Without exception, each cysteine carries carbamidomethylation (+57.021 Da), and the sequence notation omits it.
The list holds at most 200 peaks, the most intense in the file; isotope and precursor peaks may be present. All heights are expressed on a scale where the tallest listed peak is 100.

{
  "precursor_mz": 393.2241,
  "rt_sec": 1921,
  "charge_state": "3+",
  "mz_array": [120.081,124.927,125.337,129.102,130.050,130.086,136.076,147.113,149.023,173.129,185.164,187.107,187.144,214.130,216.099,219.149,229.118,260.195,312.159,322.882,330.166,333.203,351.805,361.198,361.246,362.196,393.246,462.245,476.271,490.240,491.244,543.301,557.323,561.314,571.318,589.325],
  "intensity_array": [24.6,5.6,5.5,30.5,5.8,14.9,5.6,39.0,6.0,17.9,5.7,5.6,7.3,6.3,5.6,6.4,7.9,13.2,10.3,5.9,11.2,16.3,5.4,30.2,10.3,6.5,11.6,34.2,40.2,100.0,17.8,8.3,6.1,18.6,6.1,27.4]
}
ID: RGFEVIDTIK
Reliability: very high, 99%
Next best: none
Formula: C53H88N14O16
Precursor error: +0.2 ppm
Bonds covered: 7 of 9
Protein match: Peroxidase (OLEA9_A000398, A0A8S0QYF1)
Taxon: Olea europaea
Neutral mass: 1176.650 Da
Peptide ends: one end was not made by the enzyme
Peaks accounted for:
b4 490.24
y4 476.27
y1 147.11
a4 462.25
y1-H2O 129.10
b3 361.20
immonium F 120.08
b4 isotope 491.24
a3 333.20
y1-NH3 130.09
y2 260.20
IDT internal 330.17
y3 361.25
EV internal 229.12
b2 214.13

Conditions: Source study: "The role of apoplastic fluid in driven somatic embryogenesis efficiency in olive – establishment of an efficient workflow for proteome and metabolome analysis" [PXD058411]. Species of origin: Olea europaea subsp. europaea. Sample conditions: strain: cultivar Galega vulgar, embryogenic line; material: conditioned culture medium (secretome). The digest was prepared with trypsin. The experiment used Orbitrap Exploris 240 as its mass spectrometer.